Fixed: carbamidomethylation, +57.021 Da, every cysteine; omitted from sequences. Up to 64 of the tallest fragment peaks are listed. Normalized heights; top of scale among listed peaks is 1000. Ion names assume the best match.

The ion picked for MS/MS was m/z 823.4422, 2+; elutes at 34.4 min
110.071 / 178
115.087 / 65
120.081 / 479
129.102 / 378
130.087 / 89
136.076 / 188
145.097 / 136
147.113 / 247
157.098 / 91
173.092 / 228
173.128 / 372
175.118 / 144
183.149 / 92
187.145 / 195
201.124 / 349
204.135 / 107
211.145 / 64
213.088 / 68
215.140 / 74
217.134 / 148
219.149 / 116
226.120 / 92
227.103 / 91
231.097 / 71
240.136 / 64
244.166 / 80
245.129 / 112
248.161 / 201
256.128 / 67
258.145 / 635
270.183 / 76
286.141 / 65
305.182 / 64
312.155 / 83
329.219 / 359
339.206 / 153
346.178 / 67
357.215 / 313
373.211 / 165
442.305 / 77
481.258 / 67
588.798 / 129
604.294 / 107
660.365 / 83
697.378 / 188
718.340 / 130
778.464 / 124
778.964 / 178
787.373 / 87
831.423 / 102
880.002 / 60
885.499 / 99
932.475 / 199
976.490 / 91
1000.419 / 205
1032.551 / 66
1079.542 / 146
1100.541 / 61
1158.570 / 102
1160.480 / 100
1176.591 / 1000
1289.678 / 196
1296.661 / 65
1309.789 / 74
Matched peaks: 147.113 y(1) +K, 373.211 y(3) +PE, 604.294 y(6) +SGS, 718.340 y(7) +N, 831.423 y(8) +L, 932.475 y(9) +T, 1079.542 y(10) +F, 1176.591 y(11) +P, 588.798 y(11)++, 1289.678 y(12) +L, 201.124 b(2) +SL, 258.145 b(3) +G, 357.215 b(4) +V, 129.102 y(1)-H2O, 130.087 y(1)-NH3, 1158.570 y(11)-H2O, 240.136 b(3)-H2O, 339.206 b(4)-H2O, 173.128 a(2), 329.219 a(4), 157.098 internal GV, 183.149 internal LP-CO, 187.145 internal TL-CO, 211.145 internal LP, 215.140 internal TL, 217.134 internal PF-CO, 227.103 internal PE, 245.129 internal PF, 270.183 internal LGV, 346.178 internal PFT, 120.081 imm F
Peptide call: SLGVLPFTLNSGSPEK
Reliability: 99%
Modified residues: none; Formula: C74H120N18O24; Monoisotopic mass: 1644.8723 Da; Error: -1.5 ppm; Backbone bonds with an ion: 11 of 15; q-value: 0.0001; Precursor neutral mass: 1644.870 Da

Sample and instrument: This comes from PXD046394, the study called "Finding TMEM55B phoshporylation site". Organism of origin: Homo sapiens. The sample: strain: U2OS; material: cells; genotype: TMEM55B wild type-GFP expression (adenovirus); extract: GFP pull-down, gel band, chymotrypsin digest. Recorded with HCD fragmentation (instrument: Orbitrap Fusion Lumos).